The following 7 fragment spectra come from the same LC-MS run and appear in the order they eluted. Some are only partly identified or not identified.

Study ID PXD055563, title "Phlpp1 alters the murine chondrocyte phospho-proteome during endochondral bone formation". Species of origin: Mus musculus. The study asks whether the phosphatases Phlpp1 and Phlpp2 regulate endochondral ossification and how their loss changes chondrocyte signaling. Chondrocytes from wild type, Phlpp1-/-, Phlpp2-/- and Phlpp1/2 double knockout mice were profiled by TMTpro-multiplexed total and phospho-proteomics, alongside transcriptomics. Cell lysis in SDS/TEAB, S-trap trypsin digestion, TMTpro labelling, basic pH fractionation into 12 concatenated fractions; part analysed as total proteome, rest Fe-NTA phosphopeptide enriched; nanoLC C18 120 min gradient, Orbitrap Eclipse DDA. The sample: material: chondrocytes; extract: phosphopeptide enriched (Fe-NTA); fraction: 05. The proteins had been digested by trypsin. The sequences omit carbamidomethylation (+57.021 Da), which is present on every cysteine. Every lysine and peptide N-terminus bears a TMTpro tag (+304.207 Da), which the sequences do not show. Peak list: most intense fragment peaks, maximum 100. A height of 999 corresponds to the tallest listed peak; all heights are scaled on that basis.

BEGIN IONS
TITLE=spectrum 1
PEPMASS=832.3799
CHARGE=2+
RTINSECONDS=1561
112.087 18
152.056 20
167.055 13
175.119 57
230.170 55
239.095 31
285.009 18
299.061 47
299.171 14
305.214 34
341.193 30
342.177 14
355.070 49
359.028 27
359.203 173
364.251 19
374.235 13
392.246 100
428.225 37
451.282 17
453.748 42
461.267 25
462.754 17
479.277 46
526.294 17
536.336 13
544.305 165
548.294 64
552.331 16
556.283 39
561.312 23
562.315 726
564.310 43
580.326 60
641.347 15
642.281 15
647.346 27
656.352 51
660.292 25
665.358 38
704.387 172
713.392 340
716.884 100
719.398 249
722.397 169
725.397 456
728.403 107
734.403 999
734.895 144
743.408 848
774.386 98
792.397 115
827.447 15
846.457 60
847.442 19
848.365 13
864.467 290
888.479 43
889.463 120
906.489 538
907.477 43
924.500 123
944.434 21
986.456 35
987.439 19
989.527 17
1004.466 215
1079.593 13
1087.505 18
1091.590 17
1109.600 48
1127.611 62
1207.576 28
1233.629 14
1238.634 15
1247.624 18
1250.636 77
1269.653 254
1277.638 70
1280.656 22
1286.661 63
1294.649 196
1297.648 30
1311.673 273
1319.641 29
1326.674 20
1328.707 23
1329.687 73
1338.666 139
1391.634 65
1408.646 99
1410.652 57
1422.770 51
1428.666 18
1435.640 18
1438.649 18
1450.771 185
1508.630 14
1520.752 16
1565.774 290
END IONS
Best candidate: SST[+79.9663]PPRQS[+79.9663]PSR [0.90]; else SST[+79.9663]PPRQSPS[+79.9663]R [0.10]
Share of listed intensity explained: 23%; Bond coverage: 5 of 10; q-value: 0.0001; Precursor neutral mass: 1662.745 Da; Order taken from the database: P4-S8, P9-S10
Interpreted peaks (best match): Imm-R-NH3 = 112.087; y1 = 175.119; whole tag = 305.214; y3-H2O = 341.193; y3-NH3 = 342.177; y3 = 359.203; a1 = 364.251; b1 = 392.246; y4-H3PO4 = 428.225; a2 = 451.282; y8-H3PO4++ = 453.748; b2-H2O = 461.267; b2 = 479.277; y5-H3PO4 = 556.283; b3-H3PO4 = 562.315; b3-H2O = 642.281; b3 = 660.292; y8-H3PO4 = 906.489; y8-H2O = 986.456; y8-NH3 = 987.439; y8 = 1004.466; y9-H3PO4 = 1087.505; b8-H3PO4 = 1207.576

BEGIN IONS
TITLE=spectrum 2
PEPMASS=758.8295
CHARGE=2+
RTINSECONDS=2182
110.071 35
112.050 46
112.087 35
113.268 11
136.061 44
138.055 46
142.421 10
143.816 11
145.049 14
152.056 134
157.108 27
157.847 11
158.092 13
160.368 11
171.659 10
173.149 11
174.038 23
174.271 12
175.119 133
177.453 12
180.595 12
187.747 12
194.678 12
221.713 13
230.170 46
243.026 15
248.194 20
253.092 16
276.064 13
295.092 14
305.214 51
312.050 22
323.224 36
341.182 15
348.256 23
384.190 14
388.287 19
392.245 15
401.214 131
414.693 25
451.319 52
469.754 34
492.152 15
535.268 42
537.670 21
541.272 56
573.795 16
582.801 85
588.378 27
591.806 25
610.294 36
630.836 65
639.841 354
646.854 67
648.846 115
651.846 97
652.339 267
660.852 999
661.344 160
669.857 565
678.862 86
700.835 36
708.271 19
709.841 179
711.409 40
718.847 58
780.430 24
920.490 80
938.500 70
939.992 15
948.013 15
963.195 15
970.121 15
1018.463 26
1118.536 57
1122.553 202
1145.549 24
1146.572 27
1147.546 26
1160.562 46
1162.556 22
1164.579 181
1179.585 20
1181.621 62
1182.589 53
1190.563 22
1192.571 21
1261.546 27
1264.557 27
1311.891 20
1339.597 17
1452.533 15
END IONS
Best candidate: SYRS[+79.9663]AS[+79.9663]PER [0.90]
Share of listed intensity explained: 13%; Bond coverage: 4 of 8; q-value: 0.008; Precursor neutral mass: 1515.644 Da; Order taken from the database: Y2-R3, S4-S6, P7-E8
Interpreted peaks: Imm-R-NH3 = 112.087; y1-H2O = 157.108; y1-NH3 = 158.092; y1 = 175.119; whole tag = 305.214; y3-NH3 = 384.190; b1 = 392.245; y3 = 401.214; y5-H3PO4 = 541.272; y6-H3PO4 = 708.271; p-H3PO4++ = 709.841; b3 = 711.409; b4-H3PO4 = 780.430; b6-H3PO4 = 1018.463

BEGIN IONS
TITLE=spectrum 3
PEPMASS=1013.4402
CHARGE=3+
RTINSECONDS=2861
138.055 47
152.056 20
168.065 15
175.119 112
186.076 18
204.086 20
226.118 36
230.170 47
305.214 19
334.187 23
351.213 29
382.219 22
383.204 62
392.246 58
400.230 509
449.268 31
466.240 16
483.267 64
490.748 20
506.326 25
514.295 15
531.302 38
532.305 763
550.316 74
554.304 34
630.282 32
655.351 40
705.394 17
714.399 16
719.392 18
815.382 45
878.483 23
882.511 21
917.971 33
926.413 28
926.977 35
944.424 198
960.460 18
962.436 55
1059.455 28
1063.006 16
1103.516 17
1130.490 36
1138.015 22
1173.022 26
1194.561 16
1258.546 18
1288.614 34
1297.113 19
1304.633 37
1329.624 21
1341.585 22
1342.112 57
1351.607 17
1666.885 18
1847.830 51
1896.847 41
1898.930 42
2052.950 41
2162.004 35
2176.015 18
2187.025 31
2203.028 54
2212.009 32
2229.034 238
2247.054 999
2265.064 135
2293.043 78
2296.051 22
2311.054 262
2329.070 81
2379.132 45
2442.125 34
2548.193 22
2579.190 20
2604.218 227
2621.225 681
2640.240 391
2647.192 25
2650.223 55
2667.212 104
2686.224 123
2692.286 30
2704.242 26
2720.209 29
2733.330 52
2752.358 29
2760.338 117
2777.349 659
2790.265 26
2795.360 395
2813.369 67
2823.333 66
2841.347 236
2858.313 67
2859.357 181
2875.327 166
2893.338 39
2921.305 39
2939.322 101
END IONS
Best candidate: SGT[+79.9663]PPRPGSVTNM[+15.9949]QADECTAT[+79.9663]PQR [0.98]
Share of listed intensity explained: 26%; Bond coverage: 6 of 23; Precursor neutral mass: 3037.299 Da; Order taken from the database: P4-R6, P7-T21, P22-Q23
Interpreted peaks: y1 = 175.119; whole tag = 305.214; internal-PPR = 351.213; y3-H2O = 382.219; y3-NH3 = 383.204; b1 = 392.246; y3 = 400.230; b2 = 449.268; y4-H3PO4 = 483.267; b6++ = 490.748; b3-H3PO4 = 532.305; y5-H3PO4 = 554.304; b3 = 630.282; y6-H3PO4 = 655.351; b12-H3PO4++ = 719.392; y7-H3PO4 = 815.382; b6-H3PO4 = 882.511; y8-H3PO4 = 944.424; y9-H3PO4 = 1059.455; y10-H3PO4 = 1130.490; y11-H3PO4 = 1258.546; b16-H3PO4 = 1898.930; y21-H3PO4 = 2311.054

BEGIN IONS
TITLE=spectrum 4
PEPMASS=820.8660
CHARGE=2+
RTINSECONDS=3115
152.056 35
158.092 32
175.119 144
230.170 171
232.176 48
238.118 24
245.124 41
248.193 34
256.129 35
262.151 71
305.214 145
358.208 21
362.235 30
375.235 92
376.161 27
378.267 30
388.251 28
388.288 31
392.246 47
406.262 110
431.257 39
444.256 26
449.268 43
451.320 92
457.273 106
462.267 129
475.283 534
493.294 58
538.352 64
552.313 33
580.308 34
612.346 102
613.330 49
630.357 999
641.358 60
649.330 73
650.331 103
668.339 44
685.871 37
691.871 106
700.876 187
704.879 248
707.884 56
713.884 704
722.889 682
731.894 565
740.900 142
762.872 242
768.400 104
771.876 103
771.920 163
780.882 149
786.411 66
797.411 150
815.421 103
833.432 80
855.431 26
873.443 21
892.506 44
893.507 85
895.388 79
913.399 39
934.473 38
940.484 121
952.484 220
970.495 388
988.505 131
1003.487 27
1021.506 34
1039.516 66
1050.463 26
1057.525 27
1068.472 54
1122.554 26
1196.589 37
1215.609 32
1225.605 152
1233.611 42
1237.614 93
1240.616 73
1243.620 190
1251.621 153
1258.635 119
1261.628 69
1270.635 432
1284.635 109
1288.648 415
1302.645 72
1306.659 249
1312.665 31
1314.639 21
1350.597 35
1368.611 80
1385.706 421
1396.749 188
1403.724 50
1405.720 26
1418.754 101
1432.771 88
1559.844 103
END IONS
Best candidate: TS[+79.9663]PSSS[+79.9663]PASLSR [0.85]; else TS[+79.9663]PSS[+79.9663]SPASLSR [0.15]
Share of listed intensity explained: 26%; Bond coverage: 7 of 11; Precursor neutral mass: 1639.717 Da; Order taken from the database: P3-S6, P7-A8
Interpreted peaks (best match): y1-NH3 = 158.092; y1 = 175.119; internal-PAS-H2O = 238.118; y2-NH3 = 245.124; internal-PAS = 256.129; y2 = 262.151; whole tag = 305.214; y3-NH3 = 358.208; y3 = 375.235; a1 = 378.267; b1 = 406.262; y4-H2O = 444.256; y4 = 462.267; b2-H3PO4 = 475.283; y6-H2O = 612.346; y6-NH3 = 613.330; y6 = 630.357; p-H3PO4++ = 771.876; y8-H3PO4 = 786.411; y9-H3PO4 = 873.443; b6-H3PO4 = 913.399; y10-H3PO4 = 970.495; y10-H2O = 1050.463; y10 = 1068.472

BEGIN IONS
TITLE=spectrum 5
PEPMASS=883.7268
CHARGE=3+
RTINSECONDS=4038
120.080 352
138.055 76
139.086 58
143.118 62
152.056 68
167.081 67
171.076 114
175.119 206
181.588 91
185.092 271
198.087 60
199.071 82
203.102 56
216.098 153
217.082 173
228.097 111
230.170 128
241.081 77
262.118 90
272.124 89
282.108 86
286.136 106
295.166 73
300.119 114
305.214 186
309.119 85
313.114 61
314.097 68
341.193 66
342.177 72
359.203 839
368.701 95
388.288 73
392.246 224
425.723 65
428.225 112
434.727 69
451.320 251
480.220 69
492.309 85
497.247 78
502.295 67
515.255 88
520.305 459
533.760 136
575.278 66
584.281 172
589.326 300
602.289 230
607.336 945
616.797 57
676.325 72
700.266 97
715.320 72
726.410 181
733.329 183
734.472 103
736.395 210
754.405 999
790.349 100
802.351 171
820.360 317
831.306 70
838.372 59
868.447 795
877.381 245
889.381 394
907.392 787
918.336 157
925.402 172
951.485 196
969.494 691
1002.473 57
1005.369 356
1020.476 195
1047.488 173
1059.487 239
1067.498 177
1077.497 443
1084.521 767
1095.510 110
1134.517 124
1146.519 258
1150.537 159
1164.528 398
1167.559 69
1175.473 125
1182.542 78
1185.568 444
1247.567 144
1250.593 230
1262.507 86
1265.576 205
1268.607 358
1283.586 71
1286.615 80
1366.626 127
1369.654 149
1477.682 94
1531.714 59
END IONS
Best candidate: SQSFNTDTTTSGISSMSSS[+79.9663]PSR [0.95]
Share of listed intensity explained: 71%; Bond coverage: 18 of 21; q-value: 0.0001; Precursor neutral mass: 2648.159 Da; Order taken from the database: S17-S19, P20-S21
Interpreted peaks: Imm-F = 120.080; internal-PS-H2O = 167.081; y1 = 175.119; internal-PS = 185.092; internal-QS-H2O = 198.087; internal-TD-H2O = 199.071; internal-TT = 203.102; internal-QS = 216.098; internal-TD = 217.082; internal-FN = 262.118; whole tag = 305.214; y3-H2O = 341.193; y3-NH3 = 342.177; y3 = 359.203; b1 = 392.246; y4-H3PO4 = 428.225; a2 = 492.309; b2-H2O = 502.295; y5-H3PO4 = 515.255; b2 = 520.305; b3-H2O = 589.326; y6-H3PO4 = 602.289; b3 = 607.336; y6 = 700.266; a4 = 726.410; y7-H3PO4 = 733.329; b4-H2O = 736.395; b4 = 754.405; y8-H3PO4 = 820.360; y7 = 831.306; b5 = 868.447; y9-H3PO4 = 907.392; y8 = 918.336; b6-H2O = 951.485; b6 = 969.494; y9 = 1005.369; y10-H3PO4 = 1020.476; b7-NH3 = 1067.498; y11-H3PO4 = 1077.497; b7 = 1084.521; y12-H3PO4 = 1164.528; b8-H2O = 1167.559; y11 = 1175.473; b8 = 1185.568; y12 = 1262.507; y13-H3PO4 = 1265.576; b9-H2O = 1268.607; b9 = 1286.615; y14-H3PO4 = 1366.626; b10-H2O = 1369.654; b12 = 1531.714

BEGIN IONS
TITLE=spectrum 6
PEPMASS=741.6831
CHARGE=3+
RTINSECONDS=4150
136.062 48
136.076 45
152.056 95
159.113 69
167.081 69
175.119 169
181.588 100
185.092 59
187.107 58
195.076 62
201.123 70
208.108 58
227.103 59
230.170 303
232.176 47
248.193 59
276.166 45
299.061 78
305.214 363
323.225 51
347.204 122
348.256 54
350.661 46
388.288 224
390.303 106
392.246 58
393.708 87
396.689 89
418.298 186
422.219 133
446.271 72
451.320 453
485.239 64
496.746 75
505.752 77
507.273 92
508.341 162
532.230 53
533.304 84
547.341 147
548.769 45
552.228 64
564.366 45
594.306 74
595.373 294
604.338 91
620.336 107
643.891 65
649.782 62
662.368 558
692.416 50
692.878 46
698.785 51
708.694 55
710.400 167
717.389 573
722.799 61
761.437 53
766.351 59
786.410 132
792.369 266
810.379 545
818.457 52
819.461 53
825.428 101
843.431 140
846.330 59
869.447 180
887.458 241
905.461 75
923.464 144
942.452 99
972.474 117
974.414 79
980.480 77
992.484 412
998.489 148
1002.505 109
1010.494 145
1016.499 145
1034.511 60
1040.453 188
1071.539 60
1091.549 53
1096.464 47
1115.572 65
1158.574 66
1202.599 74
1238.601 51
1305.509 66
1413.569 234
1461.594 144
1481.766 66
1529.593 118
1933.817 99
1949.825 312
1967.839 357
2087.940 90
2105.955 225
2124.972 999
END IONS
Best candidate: SDSDTLSVETS[+79.9663]PSSVATR [0.99]
Share of listed intensity explained: 31%; Bond coverage: 14 of 17; Precursor neutral mass: 2222.027 Da; Order taken from the database: D4-T5, V8-E9, T10-S11
Interpreted peaks: y1 = 175.119; y2 = 276.166; whole tag = 305.214; y3 = 347.204; b1 = 392.246; y8-H3PO4++ = 393.708; y4 = 446.271; b2 = 507.273; y5 = 533.304; b3 = 594.306; y6 = 620.336; y7 = 717.389; y8-H3PO4 = 786.410; b5-H2O = 792.369; b5 = 810.379; y9-H3PO4 = 887.458; b6-H2O = 905.461; b6 = 923.464; b7-H2O = 992.484; b7 = 1010.494; y10-H3PO4 = 1016.499; b8-H2O = 1091.549; y10-H2O = 1096.464; y11-H3PO4 = 1115.572; y12-H3PO4 = 1202.599; b9 = 1238.601

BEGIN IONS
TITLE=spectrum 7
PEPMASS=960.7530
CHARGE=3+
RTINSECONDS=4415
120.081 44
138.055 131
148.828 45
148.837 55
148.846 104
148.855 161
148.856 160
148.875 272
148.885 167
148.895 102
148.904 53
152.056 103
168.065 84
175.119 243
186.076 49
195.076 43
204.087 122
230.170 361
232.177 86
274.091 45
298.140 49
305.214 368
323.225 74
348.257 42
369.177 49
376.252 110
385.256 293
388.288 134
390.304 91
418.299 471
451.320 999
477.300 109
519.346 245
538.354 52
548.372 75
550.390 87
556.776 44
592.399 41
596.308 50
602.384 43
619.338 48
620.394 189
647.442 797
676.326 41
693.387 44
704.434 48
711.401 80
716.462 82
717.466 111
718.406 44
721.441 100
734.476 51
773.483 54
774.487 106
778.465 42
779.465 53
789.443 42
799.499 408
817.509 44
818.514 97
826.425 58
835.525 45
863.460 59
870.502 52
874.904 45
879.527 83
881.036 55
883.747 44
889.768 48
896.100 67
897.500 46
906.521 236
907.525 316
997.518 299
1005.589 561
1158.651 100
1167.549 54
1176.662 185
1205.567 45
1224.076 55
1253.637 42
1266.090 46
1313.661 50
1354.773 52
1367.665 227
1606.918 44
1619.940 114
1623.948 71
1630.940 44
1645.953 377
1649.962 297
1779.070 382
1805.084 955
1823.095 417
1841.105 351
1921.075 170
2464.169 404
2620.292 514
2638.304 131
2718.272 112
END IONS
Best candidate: ATFSS[+79.9663]M[+15.9949]SGLDSVSDSGEGRGS[+79.9663]PLR [0.40]; else ATFSS[+79.9663]M[+15.9949]SGLDSVSDS[+79.9663]GEGRGSPLR [0.15]; else ATFSSM[+15.9949]S[+79.9663]GLDSVSDSGEGRGS[+79.9663]PLR [0.15]; else ATFSSM[+15.9949]S[+79.9663]GLDSVSDS[+79.9663]GEGRGSPLR [0.05]
Precursor neutral mass: 2879.237 Da
Interpreted peaks (best match): Imm-F = 120.081; y1 = 175.119; whole tag = 305.214; a1 = 348.257; b1 = 376.252; y3 = 385.256; b2 = 477.300; y11-H3PO4++ = 556.776; b4-H2O = 693.387; b4 = 711.401; y10-H3PO4 = 997.518